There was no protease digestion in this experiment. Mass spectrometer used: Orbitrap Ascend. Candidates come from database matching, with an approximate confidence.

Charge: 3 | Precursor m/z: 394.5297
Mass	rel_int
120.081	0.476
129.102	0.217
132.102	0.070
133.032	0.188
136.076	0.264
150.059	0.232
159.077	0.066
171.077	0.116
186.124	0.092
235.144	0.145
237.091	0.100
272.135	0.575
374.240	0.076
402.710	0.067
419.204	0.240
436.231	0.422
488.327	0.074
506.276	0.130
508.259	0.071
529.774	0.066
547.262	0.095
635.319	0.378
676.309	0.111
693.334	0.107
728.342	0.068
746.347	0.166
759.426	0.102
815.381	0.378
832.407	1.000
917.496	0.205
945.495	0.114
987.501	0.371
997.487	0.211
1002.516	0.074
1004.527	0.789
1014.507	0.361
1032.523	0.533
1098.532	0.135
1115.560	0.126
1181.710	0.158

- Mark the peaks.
  150.059 is y1 +M; 237.091 is y2 +S; 506.276 is y4 +RL; 635.319 is y5 +E; 272.135 is b2 +RD; 419.204 is b3 +F; 547.262 is b4 +Q; 676.309 is b5 +E; 832.407 is b6 +R; 945.495 is b7 +L; 1032.523 is b8 +S; 746.347 is y6-NH3; 815.381 is b6-NH3; 1014.507 is b8-H2O; 917.496 is a7; 1004.527 is a8; 120.081 is imm(F)

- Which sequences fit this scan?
  RDFQERLSM (confident)

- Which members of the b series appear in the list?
  b2, b3, b4, b5, b6, b7 and b8.

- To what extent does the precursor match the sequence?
  Theoretical m/z = 394.5292, thus error = +1.2 ppm.

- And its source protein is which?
  Rho guanine nucleotide exchange factor 18 (ARHGEF18, Q6ZSZ5), residues 814 to 822.

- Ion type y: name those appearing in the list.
  y1, y2, y4 and y5.